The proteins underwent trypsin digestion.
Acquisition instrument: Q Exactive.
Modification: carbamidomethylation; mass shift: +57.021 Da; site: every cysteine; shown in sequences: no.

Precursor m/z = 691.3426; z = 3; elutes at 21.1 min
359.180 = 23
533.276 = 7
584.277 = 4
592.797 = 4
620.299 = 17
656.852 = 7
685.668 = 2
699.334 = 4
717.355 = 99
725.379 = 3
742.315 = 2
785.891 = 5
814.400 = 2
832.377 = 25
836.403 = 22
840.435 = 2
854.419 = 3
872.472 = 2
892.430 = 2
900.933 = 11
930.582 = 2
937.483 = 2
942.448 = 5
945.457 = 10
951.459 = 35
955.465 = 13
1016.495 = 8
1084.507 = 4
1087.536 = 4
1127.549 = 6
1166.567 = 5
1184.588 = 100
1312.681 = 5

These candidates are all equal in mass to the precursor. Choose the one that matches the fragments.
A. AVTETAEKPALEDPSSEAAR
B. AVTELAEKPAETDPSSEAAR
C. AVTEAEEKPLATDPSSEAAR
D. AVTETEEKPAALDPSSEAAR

Answer: D
Matched b and y ions by option: 9 for A, 8 for B, 9 for C and 17 for D.

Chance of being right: 99%
Ions assigned: 359.180 is y7^2; 533.276 is y5; 584.277 is y12-NH3^2; 592.797 is y12^2; 620.299 is y6; 656.852 is y13^2; 685.668 is parent-NH3^3; 699.334 is y7-H2O; 717.355 is y7; 742.315 is b7-H2O; 785.891 is y15^2; 832.377 is y8; 836.403 is y16^2; 892.430 is y17-NH3^2; 900.933 is y17^2; 942.448 is y18-H2O^2; 945.457 is y9; 951.459 is y18^2; 1016.495 is y10; 1087.536 is y11; 1127.549 is b11; 1166.567 is y12-H2O; 1184.588 is y12; 1312.681 is y13